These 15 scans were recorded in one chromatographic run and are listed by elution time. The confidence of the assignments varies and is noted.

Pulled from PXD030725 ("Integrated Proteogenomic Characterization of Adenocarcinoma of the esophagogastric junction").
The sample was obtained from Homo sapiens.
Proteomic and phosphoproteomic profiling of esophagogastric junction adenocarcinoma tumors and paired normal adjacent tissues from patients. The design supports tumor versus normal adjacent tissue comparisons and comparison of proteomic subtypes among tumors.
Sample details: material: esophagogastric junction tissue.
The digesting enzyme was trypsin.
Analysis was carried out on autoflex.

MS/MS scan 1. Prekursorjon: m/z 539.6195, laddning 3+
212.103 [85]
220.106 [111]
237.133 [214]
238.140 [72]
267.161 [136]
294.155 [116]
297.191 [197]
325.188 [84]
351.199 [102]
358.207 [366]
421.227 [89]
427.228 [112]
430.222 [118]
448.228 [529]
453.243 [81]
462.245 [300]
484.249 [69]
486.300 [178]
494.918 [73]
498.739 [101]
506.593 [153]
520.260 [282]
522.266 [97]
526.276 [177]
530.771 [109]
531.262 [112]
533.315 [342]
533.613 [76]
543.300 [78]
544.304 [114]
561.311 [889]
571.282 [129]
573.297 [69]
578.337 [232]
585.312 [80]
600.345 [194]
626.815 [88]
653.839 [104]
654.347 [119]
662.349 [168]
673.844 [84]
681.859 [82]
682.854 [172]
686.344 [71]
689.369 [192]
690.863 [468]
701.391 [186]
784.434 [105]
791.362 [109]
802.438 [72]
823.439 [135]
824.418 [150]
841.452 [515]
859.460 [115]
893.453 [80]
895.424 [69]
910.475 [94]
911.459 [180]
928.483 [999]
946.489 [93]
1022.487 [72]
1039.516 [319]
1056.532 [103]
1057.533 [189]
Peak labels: -
Suggested sequence: not identified
Measured neutral mass: 1615.837 Da

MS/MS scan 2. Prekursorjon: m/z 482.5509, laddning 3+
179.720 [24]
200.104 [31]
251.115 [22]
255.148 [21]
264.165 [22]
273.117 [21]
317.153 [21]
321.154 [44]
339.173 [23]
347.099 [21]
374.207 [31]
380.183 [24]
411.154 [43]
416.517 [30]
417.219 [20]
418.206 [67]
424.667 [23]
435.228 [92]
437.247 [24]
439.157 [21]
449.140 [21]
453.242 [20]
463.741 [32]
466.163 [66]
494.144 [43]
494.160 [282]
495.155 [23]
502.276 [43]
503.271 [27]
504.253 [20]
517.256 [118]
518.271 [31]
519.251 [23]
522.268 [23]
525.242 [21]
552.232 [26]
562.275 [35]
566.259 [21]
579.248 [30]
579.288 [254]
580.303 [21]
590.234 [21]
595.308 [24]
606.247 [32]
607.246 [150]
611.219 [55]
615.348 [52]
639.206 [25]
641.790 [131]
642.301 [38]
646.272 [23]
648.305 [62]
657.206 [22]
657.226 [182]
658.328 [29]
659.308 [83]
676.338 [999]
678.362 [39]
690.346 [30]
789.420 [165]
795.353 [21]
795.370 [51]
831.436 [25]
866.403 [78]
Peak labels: 435.23 is y3 +PYR; 522.27 is y4 +S; 579.29 is y5 +G; 676.34 is y6 +P; 789.42 is y7 +I; 463.74 is y8^2+ +H; 657.23 is b5; 321.15 is y2-NH3; 417.22 is y3-H2O; 418.21 is y3-NH3; 504.25 is y4-H2O; 658.33 is y6-H2O; 659.31 is y6-NH3; 639.21 is b5-H2O; 439.16 is internal GDEH
Suggested sequence: W(+31.99)GDEHIPGSPYR [probable, 85%]
Formula: C64H88N18O21 | Cleavages seen: 6 of 11 | Measured neutral mass: 1444.631 Da | Stretches of unproven order: W1-E4, P10-R12

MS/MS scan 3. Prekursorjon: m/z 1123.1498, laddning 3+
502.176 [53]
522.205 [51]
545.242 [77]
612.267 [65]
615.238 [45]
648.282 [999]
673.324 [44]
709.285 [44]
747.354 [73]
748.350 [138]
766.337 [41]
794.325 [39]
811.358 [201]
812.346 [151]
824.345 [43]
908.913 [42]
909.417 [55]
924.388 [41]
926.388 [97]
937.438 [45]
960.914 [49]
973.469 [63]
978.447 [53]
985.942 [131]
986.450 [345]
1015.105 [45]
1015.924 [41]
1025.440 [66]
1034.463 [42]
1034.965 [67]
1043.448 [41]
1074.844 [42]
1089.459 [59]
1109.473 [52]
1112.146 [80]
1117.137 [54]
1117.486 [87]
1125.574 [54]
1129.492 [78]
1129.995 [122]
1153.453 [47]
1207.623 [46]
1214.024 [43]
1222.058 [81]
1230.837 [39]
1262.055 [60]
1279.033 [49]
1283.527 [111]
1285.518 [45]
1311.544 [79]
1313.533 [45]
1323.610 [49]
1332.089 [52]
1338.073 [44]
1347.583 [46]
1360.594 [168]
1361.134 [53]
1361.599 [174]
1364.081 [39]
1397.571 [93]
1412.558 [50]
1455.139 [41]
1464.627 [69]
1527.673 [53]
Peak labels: 648.28 is y6; 747.35 is y7 +V; 1034.46 is y10 +DTA; 908.91 is y18^2+; 937.44 is y19^2+ +G; 985.94 is y20^2+ +P; 1279.03 is y26^2+; 615.24 is b6; 811.36 is b8 +PV; 926.39 is b9 +D; 1283.53 is b13; 1397.57 is b14 +N; 794.33 is b8-NH3; 1117.14 is precursor-H2O^3+; 1117.49 is precursor-NH3^3+; 502.18 is internal PSDSD; 909.42 is y18^2+ isotope
Suggested sequence: NAEQN(+0.98)GPVDGQGDNPGPQAAEQGTDTAVPSDSDK [likely, 70%]; alternatively N(+0.98)AEQNGPVDGQGDNPGPQAAEQGTDTAVPSDSDK [unlikely, 15%]
Too few site-determining ions to place the modification firmly.
Measured neutral mass: 3366.428 Da

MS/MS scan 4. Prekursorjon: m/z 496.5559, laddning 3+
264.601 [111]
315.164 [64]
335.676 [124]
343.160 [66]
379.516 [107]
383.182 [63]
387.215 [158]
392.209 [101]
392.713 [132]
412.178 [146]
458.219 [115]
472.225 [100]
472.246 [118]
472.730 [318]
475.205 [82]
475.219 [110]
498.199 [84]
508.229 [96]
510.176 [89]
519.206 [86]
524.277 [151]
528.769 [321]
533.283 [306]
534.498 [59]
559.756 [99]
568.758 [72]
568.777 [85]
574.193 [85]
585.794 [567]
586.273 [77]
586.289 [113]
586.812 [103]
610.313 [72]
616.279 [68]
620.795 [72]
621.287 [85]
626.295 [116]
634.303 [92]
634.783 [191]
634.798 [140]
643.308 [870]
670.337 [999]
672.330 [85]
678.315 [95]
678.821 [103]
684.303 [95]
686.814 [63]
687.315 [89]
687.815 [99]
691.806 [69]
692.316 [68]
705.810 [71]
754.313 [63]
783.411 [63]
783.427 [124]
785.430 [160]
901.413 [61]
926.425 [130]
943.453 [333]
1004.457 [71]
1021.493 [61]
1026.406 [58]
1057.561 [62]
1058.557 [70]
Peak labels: 533.28 is y4; 670.34 is y5 +H; 335.68 is y5^2+; 783.43 is y6 +L; 392.21 is y6^2+; 943.45 is y7 +C(+57.02); 472.23 is y7^2+; 528.77 is y8^2+ +L; 585.79 is y9^2+ +N; 643.31 is y10^2+ +N(+0.98); 686.81 is y11^2+ +S; 458.22 is y11^3+; 926.43 is y7-NH3; 634.80 is y10-NH3^2+; 678.32 is y11-NH3^2+; 343.16 is internal N(+0.98)NL; 678.82 is y11-NH3^2+ isotope; 687.32 is y11^2+ isotope; 687.82 is y11^2+ 2nd isotope
Suggested sequence: DSN(+0.98)NLC(+57.02)LHFNPR [likely, 80%]; alternatively DSNN(+0.98)LC(+57.02)LHFNPR [unlikely, 20%]
Too few site-determining ions to place the modification firmly.
Measured neutral mass: 1486.646 Da

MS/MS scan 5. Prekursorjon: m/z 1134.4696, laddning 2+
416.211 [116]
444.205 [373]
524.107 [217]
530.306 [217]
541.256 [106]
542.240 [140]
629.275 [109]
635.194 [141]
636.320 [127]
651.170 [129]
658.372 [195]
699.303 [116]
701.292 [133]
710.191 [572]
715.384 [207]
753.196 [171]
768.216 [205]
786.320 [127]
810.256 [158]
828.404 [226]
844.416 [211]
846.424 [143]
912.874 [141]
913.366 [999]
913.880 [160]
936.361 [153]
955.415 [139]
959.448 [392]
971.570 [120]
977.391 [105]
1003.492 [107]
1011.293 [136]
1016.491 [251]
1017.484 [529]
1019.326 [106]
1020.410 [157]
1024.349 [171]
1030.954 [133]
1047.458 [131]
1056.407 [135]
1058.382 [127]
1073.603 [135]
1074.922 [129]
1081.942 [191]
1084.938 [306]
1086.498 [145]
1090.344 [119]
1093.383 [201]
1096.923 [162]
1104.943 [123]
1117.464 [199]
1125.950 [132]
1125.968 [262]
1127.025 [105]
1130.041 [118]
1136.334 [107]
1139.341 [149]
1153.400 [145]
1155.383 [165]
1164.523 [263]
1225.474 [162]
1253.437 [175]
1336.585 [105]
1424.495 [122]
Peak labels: 530.31 is y4; 658.37 is y6 +AG; 715.38 is y7 +G; 844.42 is y8 +E; 959.45 is y9 +D; 1016.49 is y10 +G; 912.87 is y16^2+; 977.39 is y17^2+ +E; 1056.41 is y19^2+ +TG; 1084.94 is y20^2+ +G; 444.21 is b5; 541.26 is b6 +P; 701.29 is b7 +C(+57.02); 1153.40 is b10 +C(+47.98)DW; 1424.50 is b13 +VGD; 416.21 is a5; 1125.95 is precursor-NH3^2+; 524.11 is internal PC(+57.02)C(+47.98)D; 710.19 is internal PC(+57.02)C(+47.98)DW
Suggested sequence: VGTGEPC(+57.02)C(+47.98)DWVGDEGAGHFVK [probable, 85%]
Formula: C95H138N26O35S2 | Cleavages seen: 13 of 20 | Measured neutral mass: 2266.925 Da | Stretches of unproven order: T3-G4, C8-W10, A16-G17, H18-K21

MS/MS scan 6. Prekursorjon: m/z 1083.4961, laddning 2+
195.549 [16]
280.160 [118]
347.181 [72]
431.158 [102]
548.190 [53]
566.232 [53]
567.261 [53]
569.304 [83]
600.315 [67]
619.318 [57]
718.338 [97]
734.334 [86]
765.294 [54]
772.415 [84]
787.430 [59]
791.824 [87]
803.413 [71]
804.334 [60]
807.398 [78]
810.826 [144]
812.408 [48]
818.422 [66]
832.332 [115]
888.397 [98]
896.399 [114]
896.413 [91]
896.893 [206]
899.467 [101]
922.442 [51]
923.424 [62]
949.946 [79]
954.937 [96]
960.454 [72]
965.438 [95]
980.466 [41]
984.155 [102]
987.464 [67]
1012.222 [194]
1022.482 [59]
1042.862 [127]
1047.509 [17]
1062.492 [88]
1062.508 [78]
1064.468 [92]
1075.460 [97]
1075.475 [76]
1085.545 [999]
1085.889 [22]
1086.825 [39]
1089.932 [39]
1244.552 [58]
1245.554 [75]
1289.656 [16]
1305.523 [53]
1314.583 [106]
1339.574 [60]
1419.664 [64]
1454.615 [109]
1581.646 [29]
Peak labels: 619.32 is y5; 807.40 is y7 +ST; 1581.65 is y14; 896.40 is y16^2+ +PI; 1244.55 is b11; 896.89 is y16^2+ isotope; 1245.55 is b11 isotope
Suggested sequence: FINPIQN(+0.98)GQC(+57.02)ADSTMVDVR [possible, 40%]; alternatively FINPIQNGQ(+0.98)C(+57.02)ADSTMVDVR [unlikely, 15%]
Too few site-determining ions to place the modification firmly.
Measured neutral mass: 2164.978 Da

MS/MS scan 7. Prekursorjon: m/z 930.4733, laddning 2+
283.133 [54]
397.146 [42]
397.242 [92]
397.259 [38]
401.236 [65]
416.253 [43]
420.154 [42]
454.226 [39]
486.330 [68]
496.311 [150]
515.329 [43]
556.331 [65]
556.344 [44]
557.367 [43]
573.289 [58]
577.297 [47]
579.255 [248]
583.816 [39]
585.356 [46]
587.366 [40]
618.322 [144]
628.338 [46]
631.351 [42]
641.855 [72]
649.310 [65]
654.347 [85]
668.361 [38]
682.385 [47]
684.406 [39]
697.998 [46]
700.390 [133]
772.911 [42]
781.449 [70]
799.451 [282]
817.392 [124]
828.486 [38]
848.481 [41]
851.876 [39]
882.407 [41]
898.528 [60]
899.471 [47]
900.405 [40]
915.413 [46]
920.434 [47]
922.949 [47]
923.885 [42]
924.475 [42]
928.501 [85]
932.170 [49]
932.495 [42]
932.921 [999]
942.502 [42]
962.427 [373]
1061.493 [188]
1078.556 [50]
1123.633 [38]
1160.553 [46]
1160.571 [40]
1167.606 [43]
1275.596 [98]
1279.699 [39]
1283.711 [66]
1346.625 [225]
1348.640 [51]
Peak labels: 618.32 is y6; 962.43 is y9 +NN(+0.98)D; 1061.49 is y10 +V; 1160.55 is y11 +V; 1275.60 is y12 +D; 1346.63 is y13 +A; 817.39 is y16^2+ +TSV; 585.36 is b6; 700.39 is b7 +D; 799.45 is b8 +V; 898.53 is b9 +V; 397.24 is b4-H2O; 496.31 is b5-H2O; 682.39 is b7-H2O; 781.45 is b8-H2O; 557.37 is a6
Suggested sequence: LITSVADVVNN(+0.98)DPMVGSK [possible, 55%]; alternatively LITSVADVVN(+0.98)NDPMVGSK [unlikely, 35%]
Too few site-determining ions to place the modification firmly.
Measured neutral mass: 1858.932 Da

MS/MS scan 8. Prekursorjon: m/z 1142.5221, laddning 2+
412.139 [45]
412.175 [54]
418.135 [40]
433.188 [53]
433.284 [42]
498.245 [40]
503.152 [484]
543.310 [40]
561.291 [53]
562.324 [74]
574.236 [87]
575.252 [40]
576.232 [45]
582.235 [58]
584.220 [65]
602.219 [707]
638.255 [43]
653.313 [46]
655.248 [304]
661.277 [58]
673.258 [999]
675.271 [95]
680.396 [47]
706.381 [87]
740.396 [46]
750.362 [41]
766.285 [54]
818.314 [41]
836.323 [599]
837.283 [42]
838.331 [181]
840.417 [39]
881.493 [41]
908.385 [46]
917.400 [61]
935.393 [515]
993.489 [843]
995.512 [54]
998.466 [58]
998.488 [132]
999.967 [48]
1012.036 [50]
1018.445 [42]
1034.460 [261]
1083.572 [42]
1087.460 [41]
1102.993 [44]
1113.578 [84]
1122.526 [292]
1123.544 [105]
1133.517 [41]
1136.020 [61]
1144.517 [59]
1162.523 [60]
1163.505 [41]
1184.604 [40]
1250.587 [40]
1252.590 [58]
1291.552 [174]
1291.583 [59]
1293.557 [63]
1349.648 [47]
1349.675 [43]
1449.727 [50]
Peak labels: 993.49 is y9; 1122.53 is y10 +E; 1250.59 is y11 +Q; 1349.65 is y12 +V; 999.97 is y18^2+; 503.15 is b5; 602.22 is b6 +V; 673.26 is b7 +A; 836.32 is b8 +Y; 935.39 is b9 +V; 1034.46 is b10 +V; 1162.52 is b11 +Q; 1291.55 is b12 +E; 543.31 is y5-H2O; 706.38 is y6-H2O; 584.22 is b6-H2O; 655.25 is b7-H2O; 818.31 is b8-H2O; 1144.52 is b11-H2O; 1133.52 is precursor-H2O^2+; 661.28 is internal PGDYEV
Suggested sequence: (+26.02)-DGSC(+57.02)GVAYVVQEPGDYEVSVK [possible, 40%]
Measured neutral mass: 2283.030 Da

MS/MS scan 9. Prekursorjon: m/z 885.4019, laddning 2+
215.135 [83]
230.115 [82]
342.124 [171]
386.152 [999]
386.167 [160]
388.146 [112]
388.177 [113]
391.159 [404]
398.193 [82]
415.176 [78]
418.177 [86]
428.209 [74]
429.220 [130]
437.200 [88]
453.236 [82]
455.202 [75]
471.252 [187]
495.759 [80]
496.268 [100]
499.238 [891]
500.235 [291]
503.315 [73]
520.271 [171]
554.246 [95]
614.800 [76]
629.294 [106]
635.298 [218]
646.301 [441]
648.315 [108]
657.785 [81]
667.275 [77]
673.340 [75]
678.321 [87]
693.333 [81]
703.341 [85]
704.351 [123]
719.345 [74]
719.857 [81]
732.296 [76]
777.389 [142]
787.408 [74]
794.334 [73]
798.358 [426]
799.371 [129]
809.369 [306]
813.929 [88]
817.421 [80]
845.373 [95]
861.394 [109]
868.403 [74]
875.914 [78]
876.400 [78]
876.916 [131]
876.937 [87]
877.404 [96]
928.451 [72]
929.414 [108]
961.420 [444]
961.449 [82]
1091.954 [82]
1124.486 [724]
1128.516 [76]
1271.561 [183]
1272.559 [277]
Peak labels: 520.27 is y5; 635.30 is y6 +D; 798.36 is y7 +Y; 961.42 is y8 +Y; 1124.49 is y9 +Y; 1271.56 is y10 +F; 386.15 is b3 +(+26.02)-TEE; 499.24 is b4 +I; 646.30 is b5 +F; 809.37 is b6 +Y; 876.40 is precursor-H2O^2+; 1272.56 is y10 isotope
Suggested sequence: (+26.02)-TEEIFYYYDTNTGK [probable, 90%]
Cleavages seen: 7 of 13 | Measured neutral mass: 1768.789 Da | Stretches of unproven order: T1-E3, T10-K14

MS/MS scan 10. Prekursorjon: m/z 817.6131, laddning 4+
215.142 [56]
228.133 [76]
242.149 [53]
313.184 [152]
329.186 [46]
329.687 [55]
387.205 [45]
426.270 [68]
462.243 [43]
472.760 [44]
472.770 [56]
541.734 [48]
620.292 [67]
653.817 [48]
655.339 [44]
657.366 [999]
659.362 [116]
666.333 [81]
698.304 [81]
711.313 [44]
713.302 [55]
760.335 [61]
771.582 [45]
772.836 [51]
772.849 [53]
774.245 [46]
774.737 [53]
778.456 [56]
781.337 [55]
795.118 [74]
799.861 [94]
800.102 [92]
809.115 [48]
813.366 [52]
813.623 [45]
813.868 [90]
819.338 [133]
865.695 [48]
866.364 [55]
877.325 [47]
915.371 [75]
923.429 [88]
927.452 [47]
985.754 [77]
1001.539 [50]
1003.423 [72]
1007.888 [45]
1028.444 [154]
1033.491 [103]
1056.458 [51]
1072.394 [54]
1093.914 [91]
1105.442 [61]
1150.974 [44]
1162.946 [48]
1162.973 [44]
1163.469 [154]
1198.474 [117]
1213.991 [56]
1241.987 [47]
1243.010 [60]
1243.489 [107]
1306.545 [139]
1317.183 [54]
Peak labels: 657.37 is y6; 329.19 is y6^2+; 666.33 is y12^2+; 985.75 is y26^3+; 1028.44 is y28^3+ +GA; 771.58 is y28^4+; 799.86 is y29^4+ +L; 242.15 is b3 +ALG; 313.18 is b4 +A; 426.27 is b5 +L; 813.37 is precursor-NH3^4+; 813.62 is precursor-NH3^4+ isotope; 813.87 is precursor-NH3^4+ 2nd isotope
Suggested sequence: ALGALVDSC(+57.02)APGLC(+57.02)PDWDSWDASKPVTNAR, carrying a potassium ion in place of a proton (+37.956 Da) at an undetermined site [possible, 40%]
Measured neutral mass: 3266.423 Da

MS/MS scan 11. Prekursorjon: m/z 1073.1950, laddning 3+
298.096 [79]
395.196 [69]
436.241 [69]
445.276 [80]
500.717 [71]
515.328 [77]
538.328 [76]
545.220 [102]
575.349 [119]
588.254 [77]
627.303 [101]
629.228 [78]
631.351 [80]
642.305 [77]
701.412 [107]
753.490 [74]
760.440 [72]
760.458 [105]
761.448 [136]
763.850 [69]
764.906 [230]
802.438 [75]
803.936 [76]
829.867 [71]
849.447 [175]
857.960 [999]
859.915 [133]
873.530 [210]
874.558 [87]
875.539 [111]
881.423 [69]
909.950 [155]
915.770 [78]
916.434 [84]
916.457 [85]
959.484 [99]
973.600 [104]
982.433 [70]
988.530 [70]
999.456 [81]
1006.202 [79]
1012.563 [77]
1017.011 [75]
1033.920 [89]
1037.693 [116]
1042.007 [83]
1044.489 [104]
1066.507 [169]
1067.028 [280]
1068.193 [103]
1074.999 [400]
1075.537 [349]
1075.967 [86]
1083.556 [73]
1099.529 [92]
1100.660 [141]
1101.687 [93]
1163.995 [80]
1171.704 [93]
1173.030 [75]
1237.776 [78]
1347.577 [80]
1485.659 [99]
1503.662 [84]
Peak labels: 760.46 is y8; 873.53 is y9 +L; 1100.66 is y11 +QV; 1171.70 is y12 +A; 857.96 is y17^2+; 627.30 is b6; 1503.66 is b14; 849.45 is y17-NH3^2+; 1485.66 is b14-H2O
Suggested sequence: AN(+0.98)QAIQMAC(+57.02)QSLGEPGC(+57.02)TQAQVLSAATIVAK [unlikely, 35%]; alternatively ANQ(+0.98)AIQMAC(+57.02)QSLGEPGC(+57.02)TQAQVLSAATIVAK [unlikely, 10%]; alternatively ANQAIQ(+0.98)MAC(+57.02)QSLGEPGC(+57.02)TQAQVLSAATIVAK [unlikely, 10%]
Too few site-determining ions to place the modification firmly.
Measured neutral mass: 3216.563 Da

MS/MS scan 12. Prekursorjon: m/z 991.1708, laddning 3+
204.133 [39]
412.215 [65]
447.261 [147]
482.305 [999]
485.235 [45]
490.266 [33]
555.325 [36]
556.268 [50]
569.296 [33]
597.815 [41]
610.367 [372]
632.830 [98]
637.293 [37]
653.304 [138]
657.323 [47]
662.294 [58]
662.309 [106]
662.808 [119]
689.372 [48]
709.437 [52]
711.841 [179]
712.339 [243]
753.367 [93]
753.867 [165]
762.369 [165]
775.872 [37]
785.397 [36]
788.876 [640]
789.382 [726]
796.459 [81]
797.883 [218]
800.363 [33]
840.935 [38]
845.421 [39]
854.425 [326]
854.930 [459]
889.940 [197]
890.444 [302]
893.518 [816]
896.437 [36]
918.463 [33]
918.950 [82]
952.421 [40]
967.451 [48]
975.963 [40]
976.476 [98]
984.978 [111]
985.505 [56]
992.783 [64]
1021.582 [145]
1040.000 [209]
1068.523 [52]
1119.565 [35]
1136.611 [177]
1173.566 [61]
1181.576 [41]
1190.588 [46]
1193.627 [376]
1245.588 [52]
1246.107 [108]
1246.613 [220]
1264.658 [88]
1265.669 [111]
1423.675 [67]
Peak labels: 482.31 is y4; 610.37 is y5 +Q; 709.44 is y6 +V; 796.46 is y7 +S; 893.52 is y8 +P; 447.26 is y8^2+; 1021.58 is y9 +Q; 1136.61 is y10 +D; 1193.63 is y11 +G; 1264.66 is y12 +A; 632.83 is y12^2+; 689.37 is y13^2+ +L; 653.30 is b6; 662.31 is b12^2+; 711.84 is b13^2+ +V; 762.37 is b14^2+ +T; 797.88 is b15^2+ +A; 854.43 is b16^2+ +L; 889.94 is b17^2+ +A; 918.46 is b18^2+ +G; 975.96 is b19^2+ +D; 1040.00 is b20^2+ +Q; 1181.58 is b23^2+ +PSV; 1245.59 is b24^2+ +Q; 1119.57 is y10-NH3; 753.37 is b14-H2O^2+; 753.87 is b14-NH3^2+; 788.88 is b15-H2O^2+; 789.38 is b15-NH3^2+; 845.42 is b16-H2O^2+; 967.45 is b19-NH3^2+; 985.51 is precursor-NH3^3+; 412.22 is internal QPSV; 662.81 is b12^2+ isotope; 712.34 is b13^2+ isotope; 854.93 is b16^2+ isotope; 890.44 is b17^2+ isotope; 1265.67 is y12 isotope
Suggested sequence: (+26.02)-FGGEHVPNSPFQVTALAGDQPSVQPPLR [possible, 40%]
Measured neutral mass: 2970.491 Da

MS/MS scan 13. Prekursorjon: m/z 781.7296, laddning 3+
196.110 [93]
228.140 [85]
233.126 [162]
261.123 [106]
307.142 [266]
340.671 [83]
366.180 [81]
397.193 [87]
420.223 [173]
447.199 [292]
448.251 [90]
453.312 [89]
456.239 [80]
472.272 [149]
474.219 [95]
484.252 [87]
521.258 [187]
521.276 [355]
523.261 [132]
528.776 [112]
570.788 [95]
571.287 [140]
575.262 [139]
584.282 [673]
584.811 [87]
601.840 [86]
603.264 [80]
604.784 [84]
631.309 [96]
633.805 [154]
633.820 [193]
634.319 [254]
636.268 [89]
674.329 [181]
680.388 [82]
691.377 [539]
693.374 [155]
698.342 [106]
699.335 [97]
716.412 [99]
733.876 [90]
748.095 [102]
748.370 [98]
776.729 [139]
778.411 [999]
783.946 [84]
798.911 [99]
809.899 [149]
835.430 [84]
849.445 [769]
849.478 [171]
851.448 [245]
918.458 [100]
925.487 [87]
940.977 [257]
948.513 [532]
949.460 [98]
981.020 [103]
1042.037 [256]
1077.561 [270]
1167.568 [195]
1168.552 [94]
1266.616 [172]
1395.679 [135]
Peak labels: 307.14 is y2 +C(+57.02)K; 420.22 is y3 +L; 521.28 is y4 +T; 691.38 is y6 +GL; 778.41 is y7 +S; 849.45 is y8 +A; 948.51 is y9 +V; 1077.56 is y10 +E; 835.43 is y15^2+; 1042.04 is y18^2+ +WQV; 261.12 is b2 +(+26.02)-AY; 447.20 is b3 +W; 575.26 is b4 +Q; 674.33 is b5 +V; 1167.57 is b9; 584.28 is b9^2+; 1266.62 is b10 +V; 633.82 is b10^2+; 1395.68 is b11 +E; 698.34 is b11^2+; 397.19 is b6-H2O^2+; 233.13 is a2; 634.32 is b10^2+ isotope
Suggested sequence: (+26.02)-AYWQVHLDQVEVASGLTLC(+57.02)K [likely, 80%]
Measured neutral mass: 2342.167 Da

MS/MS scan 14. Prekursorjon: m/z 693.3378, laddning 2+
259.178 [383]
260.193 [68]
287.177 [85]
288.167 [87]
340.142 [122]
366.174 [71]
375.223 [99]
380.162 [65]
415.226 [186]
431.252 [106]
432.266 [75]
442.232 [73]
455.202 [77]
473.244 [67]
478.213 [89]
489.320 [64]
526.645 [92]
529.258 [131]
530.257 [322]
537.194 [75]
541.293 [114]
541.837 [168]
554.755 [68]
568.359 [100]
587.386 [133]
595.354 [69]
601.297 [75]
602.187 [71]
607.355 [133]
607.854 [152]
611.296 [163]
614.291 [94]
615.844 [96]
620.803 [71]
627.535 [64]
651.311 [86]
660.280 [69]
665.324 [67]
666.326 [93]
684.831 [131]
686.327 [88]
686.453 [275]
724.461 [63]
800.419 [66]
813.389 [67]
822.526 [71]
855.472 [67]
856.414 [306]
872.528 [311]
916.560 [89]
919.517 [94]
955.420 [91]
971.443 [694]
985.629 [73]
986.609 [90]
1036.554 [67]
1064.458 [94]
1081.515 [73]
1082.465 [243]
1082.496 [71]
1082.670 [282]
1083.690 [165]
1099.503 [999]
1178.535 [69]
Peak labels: 260.19 is y2 +LK; 431.25 is y4 +GN; 856.41 is y7 +YFD; 971.44 is y8 +D; 1099.50 is y9 +Q; 287.18 is b2 +(+26.02)-FL; 415.23 is b3 +Q; 530.26 is b4 +D; 955.42 is b7 +YFD; 529.26 is y5-NH3; 1081.52 is y9-H2O; 1082.47 is y9-NH3; 259.18 is a2; 684.83 is precursor-NH3^2+
Suggested sequence: (+26.02)-FLQDYFDGNLK [probable, 85%]
Cleavages seen: 5 of 10 | Measured neutral mass: 1384.661 Da | Stretches of unproven order: F1-L2, Y5-D7, G8-N9, L10-K11

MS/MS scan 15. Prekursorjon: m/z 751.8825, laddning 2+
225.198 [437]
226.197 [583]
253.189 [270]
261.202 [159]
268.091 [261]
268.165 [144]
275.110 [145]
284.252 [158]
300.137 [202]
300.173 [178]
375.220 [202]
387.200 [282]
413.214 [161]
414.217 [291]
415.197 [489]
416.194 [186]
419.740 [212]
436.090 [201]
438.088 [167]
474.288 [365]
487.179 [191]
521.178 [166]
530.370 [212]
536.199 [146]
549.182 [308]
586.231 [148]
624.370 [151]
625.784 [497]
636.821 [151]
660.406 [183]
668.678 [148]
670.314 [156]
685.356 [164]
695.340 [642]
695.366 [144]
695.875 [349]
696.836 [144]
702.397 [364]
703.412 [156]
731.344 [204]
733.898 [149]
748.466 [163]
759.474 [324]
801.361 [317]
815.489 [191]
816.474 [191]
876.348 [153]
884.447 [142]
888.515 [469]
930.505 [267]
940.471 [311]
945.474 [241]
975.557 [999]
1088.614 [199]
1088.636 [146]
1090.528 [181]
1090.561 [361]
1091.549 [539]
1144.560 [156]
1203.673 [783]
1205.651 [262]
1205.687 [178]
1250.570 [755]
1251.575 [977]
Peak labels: 375.22 is y3 +LDK; 474.29 is y4 +V; 702.40 is y6 +LD; 815.49 is y7 +I; 930.51 is y8 +D; 1090.53 is y9 +C(+57.02); 1250.57 is y10 +C(+57.02); 625.78 is y10^2+; 253.19 is b2 +(+26.02)-LI; 413.21 is b3 +C(+57.02); 801.36 is b6 +C(+57.02)DI; 225.20 is a2; 436.09 is internal C(+57.02)C(+57.02)D; 1251.58 is y10 isotope
Suggested sequence: (+26.02)-LIC(+57.02)C(+57.02)DILDVLDK [likely, 70%]
Measured neutral mass: 1501.750 Da